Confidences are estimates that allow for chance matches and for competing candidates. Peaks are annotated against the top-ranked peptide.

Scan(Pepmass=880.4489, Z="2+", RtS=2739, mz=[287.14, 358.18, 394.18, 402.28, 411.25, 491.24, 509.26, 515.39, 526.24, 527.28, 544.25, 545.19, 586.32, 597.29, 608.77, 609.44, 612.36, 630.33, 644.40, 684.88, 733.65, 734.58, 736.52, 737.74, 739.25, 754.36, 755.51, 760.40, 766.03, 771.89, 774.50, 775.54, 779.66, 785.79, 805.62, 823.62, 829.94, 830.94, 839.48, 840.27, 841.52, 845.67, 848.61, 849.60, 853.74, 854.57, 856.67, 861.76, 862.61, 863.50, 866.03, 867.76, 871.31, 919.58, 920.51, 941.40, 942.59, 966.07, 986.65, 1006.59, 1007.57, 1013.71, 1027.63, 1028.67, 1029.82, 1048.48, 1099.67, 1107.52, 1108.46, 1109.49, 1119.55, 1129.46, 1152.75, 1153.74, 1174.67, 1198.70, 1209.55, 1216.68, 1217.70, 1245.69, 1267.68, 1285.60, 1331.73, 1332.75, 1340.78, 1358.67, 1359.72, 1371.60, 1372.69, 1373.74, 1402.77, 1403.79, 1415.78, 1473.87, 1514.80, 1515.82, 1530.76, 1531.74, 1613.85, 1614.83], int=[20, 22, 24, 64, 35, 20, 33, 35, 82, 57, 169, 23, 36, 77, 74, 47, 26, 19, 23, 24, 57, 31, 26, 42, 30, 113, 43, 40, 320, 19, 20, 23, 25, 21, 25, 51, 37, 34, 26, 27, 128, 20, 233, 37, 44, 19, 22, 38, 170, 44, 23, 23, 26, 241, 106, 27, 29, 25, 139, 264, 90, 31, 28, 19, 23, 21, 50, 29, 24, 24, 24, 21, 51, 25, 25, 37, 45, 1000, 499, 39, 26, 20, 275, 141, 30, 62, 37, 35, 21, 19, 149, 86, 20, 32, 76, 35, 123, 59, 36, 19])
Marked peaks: b3 287.14, b4 358.18, y4 402.28, b5-H2O 411.25, y5 515.39, b6-H2O 526.24, b6 544.25, b6 isotope 545.19, y6 586.32, b8-H2O 736.52, b8 754.36, b8 isotope 755.51, y16++ 766.03, y17++ 829.94, b9 841.52, y8 862.61, y8 isotope 863.50, y9 919.58, y9 isotope 920.51, y10 1006.59, y10 isotope 1007.57, b11 1027.63, b11 isotope 1028.67, y11 1119.55, b12 1174.67, y12-H2O 1198.70, y12 1216.68, y12 isotope 1217.70, b13 1245.69, y13 1331.73, y13 isotope 1332.75, b14 1358.67, b14 isotope 1359.72, y14 1402.77, y14 isotope 1403.79, b15 1415.78, y15 1473.87, b16 1514.80, b16 isotope 1515.82, y16 1530.76, y16 isotope 1531.74, b17 1613.85, b17 isotope 1614.83
Assignment: TQGAADPLSGEM[Oxidation]ALGVVK
ID confidence: 0.99
Calculated mass: 1758.8822 Da
Explained intensity: 70%
Bonds covered: 17 of 17
Observed mass: 1758.883 Da
Stretches of unproven order: none

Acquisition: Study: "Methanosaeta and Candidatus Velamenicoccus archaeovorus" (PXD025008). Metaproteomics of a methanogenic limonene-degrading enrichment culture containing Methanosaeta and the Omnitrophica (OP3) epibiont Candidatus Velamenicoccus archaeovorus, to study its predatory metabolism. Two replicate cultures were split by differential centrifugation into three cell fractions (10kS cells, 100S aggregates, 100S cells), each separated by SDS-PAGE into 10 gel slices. Peptides were generated by digestion with trypsin. Instrument used: LTQ Orbitrap Velos. Fragmentation used: CID. MS2 resolution: low (0.5 m/z tolerance).